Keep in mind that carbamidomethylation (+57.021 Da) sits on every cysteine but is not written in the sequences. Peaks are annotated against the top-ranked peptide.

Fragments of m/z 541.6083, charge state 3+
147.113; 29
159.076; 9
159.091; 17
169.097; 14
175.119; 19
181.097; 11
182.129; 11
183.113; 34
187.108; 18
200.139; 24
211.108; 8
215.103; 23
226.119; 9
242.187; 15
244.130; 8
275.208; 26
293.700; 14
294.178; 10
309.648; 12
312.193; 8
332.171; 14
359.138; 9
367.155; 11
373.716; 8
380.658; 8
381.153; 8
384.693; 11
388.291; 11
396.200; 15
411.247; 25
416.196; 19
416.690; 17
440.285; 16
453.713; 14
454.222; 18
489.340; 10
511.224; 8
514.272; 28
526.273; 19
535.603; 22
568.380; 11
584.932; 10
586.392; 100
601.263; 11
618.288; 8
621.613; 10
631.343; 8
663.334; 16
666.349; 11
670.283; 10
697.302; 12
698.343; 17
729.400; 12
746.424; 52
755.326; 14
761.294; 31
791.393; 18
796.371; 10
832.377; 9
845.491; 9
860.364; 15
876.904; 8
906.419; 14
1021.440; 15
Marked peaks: 586.392 is y5, 746.424 is y6, 761.294 is b6-NH3, 147.113 is y1, 275.208 is y2, 200.139 is a2, 535.603 is precursor-H2O^3+, 698.343 is y11^2+, 440.285 is int(PTLK), 860.364 is b7-NH3, 242.187 is int(LK), 293.700 is y5^2+, 309.648 is b5^2+, 729.400 is y6-NH3, 666.349 is y11-CH4SO^2+, 568.380 is y5-H2O, 601.263 is b5-NH3, 388.291 is y3, 489.340 is y4, 845.491 is y7, 359.138 is int(CPT), 618.288 is b5, 380.658 is b6-H2O^2+, 381.153 is b6-NH3^2+, 244.130 is int(DK), 373.716 is y6^2+, 312.193 is int(PTL), 211.108 is b2-NH3
Potential peptides:
- QVDKM(+15.99)CVCPTLKK	99%
Elemental formula: C67H119N19O21S3; Share of listed intensity explained: 49%; Cleavages seen: 9 of 12; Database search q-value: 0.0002; From protein: 2S seed storage protein 5 (SESA5, Q9FH31); Protein's organism: Arabidopsis thaliana; Precursor neutral mass: 1621.803 Da; Stretches of unproven order: Q1-V2, D3-M5
Further peaks fit a co-eluting peptide: VDAQGGKGGTSWDDGAHDHVR (4+), giving 175.119 is y1, 215.103 is b2, 411.247 is y3, 526.273 is y4, 663.334 is y5, 791.393 is y7, 906.419 is y8, 1021.440 is y9

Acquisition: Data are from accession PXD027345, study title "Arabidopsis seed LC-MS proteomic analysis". Organism: Arabidopsis thaliana. Conditions of this sample: strain: Columbia-0; material: germinating seeds; genotype: wild type; extract: total protein, chloroform/methanol precipitation, tryptic digest. The proteins were cleaved with trypsin. Precursors were fragmented using HCD; instrument: Q Exactive HF.